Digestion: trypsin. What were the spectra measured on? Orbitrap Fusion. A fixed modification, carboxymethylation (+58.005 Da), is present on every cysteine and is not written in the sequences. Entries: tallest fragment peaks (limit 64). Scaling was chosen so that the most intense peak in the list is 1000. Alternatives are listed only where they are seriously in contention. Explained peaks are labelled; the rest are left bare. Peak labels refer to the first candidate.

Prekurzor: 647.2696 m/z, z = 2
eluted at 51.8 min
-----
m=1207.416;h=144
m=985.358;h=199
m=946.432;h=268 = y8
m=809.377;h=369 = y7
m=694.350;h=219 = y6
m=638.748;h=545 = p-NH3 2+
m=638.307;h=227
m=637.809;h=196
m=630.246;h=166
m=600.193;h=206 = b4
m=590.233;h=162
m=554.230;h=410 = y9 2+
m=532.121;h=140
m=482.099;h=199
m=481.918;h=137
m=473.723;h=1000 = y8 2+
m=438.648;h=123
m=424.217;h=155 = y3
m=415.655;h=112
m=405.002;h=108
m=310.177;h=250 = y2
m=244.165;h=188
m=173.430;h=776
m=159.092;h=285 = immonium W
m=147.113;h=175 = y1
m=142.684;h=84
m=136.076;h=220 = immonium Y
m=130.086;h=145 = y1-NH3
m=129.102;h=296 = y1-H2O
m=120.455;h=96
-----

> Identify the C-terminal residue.
Lysine, written K.

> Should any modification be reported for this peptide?
None.

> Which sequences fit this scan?
WCHDNGVNYK [0.99]